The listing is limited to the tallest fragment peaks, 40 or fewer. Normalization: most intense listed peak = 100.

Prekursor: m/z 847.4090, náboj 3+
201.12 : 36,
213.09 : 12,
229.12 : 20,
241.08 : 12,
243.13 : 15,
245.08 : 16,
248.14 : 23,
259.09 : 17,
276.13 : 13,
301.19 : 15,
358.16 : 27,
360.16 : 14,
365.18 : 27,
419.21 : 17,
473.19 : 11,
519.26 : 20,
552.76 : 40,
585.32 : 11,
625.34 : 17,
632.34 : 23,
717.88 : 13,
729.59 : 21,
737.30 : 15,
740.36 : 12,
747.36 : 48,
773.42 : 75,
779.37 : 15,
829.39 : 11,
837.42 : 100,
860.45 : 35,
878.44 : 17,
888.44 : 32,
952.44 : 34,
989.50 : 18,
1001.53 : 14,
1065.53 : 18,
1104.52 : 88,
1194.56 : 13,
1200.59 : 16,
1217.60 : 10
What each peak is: 365.18 y3 | 625.34 y5 | 740.36 y6 | 837.42 y7 | 419.21 y7^2 | 952.44 y8 | 1065.53 y9 | 1194.56 y10 | 276.13 b2 | 519.26 b4 | 632.34 b5 | 747.36 b6 | 860.45 b7 | 989.50 b8 | 1104.52 b9 | 552.76 b9^2 | 1217.60 b10 | 201.12 y2-NH3 | 301.19 y3-CH4SO | 773.42 y7-CH4SO | 888.44 y8-CH4SO | 1001.53 y9-CH4SO | 1200.59 b10-NH3 | 248.14 a2 | 213.09 int. DP | 229.12 int. DI | 241.08 int. EE-H2O | 243.13 int. IE | 245.08 int. ED | 259.09 int. EE | 358.16 int. DIE | 360.16 int. PDF | 473.19 int. DIED
Peptide matches:
1. (cam)-AFKDIDIEDLEELDPDFIM(ox)AK 70%
Precursor neutral mass: 2539.205 Da

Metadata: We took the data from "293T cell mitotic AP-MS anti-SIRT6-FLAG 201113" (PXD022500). Species sampled: Homo sapiens. The sample: strain: HEK293T; material: cells; treatment: paclitaxel (mitotic arrest); time: mitosis; medium: DMEM with 10% fetal bovine serum; extract: anti-FLAG immunoprecipitation, in-gel digest. The peptides result from digestion with trypsin. Spectra from Q Exactive HF, fragmentation method HCD.